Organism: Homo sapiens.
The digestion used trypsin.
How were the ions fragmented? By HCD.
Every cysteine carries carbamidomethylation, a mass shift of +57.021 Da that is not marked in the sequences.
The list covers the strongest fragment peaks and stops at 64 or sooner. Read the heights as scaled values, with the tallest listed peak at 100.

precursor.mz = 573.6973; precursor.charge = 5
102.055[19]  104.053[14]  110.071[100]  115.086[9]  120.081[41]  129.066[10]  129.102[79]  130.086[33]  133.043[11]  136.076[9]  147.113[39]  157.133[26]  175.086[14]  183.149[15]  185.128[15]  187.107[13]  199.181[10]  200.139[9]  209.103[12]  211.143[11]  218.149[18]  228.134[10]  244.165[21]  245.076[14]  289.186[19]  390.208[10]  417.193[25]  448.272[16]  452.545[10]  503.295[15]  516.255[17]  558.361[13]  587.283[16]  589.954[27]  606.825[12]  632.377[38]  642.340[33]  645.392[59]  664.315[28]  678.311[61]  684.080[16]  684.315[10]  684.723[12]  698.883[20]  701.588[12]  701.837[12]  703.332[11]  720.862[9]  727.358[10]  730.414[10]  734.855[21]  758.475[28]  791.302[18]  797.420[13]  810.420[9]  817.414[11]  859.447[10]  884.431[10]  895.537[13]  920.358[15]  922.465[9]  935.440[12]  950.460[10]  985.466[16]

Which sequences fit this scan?
1. MREVCDEVKAHLLADMAHISGLVAAK (near certain, 99%)

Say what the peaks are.
y1 147.113
y2 218.149
y3 289.186
y6 558.361
y7 645.392
y8 758.475
y9 895.537
y9^2 448.272
y12^2 606.825
y13^2 642.340
y14^2 698.883
b3 417.193
b3^2 209.103
b4 516.255
b7 920.358
b11^2 678.311
b11^3 452.545
b12^2 734.855
b15^2 884.431
b15^3 589.954
b17^2 985.466
y1-H2O 129.102
y1-NH3 130.086
y2-H2O 200.139
int(LA-CO) 157.133
int(LA) 185.128
int(DE) 245.076
Imm-E 102.055
Imm-M 104.053
Imm-H 110.071
Imm-C(cam) 133.043

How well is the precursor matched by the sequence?
Expected m/z 573.6974; deviation -0.2 ppm.